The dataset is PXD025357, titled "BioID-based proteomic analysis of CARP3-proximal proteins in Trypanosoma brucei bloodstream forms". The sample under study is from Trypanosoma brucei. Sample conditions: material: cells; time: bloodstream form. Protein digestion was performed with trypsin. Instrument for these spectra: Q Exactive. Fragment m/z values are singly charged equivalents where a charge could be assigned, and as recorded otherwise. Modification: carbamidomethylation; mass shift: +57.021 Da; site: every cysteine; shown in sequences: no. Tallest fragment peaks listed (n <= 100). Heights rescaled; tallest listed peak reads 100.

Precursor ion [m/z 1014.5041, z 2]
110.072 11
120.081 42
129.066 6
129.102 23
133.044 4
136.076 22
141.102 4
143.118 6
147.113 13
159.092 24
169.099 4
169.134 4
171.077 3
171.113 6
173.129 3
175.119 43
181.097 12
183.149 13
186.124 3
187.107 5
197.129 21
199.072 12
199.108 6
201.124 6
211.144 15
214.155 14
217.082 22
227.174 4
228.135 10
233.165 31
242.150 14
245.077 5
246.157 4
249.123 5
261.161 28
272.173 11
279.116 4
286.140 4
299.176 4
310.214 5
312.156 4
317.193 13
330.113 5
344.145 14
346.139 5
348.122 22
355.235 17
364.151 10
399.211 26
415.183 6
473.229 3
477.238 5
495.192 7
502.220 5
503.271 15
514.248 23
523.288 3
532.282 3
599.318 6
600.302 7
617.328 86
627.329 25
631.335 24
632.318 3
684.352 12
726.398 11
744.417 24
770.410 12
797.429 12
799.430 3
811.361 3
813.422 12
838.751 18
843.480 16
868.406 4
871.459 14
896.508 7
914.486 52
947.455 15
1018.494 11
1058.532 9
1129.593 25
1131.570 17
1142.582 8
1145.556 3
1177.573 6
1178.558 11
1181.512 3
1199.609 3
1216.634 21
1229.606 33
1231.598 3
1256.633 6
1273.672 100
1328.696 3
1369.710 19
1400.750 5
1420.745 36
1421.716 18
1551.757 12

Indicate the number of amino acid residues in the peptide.
18 amino acid residues.

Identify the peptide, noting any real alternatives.
IFSEMFGSNTAVIQWAAR
Certainty: almost certain

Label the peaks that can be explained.
immonium F = 120.081, immonium W = 159.092, y1 = 175.119, a2 = 233.165, y2 = 246.157, b2 = 261.161, y3 = 317.193, internal SEM-H2O = 330.113, internal FSE-H2O = 346.139, internal SEM = 348.122, internal FSE = 364.151, b4 = 477.238, internal FSEM = 495.192, y4 = 503.271, y11-NH3²⁺ = 600.302, y5 = 631.335, y6 = 744.417, y7 = 843.480, y10 = 1129.593, y11-NH3 = 1199.609, y11 = 1216.634, y12-NH3 = 1256.633, y12 = 1273.672, y13 = 1420.745, y14 = 1551.757

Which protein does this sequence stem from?
Translation elongation factor 1-beta, putative (Tb10.70.1100, Q38B20), residues 29 to 46.

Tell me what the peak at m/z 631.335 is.
The ion at m/z 631.335 is y5, corresponding to the last 5 residues (QWAAR), charge 1+.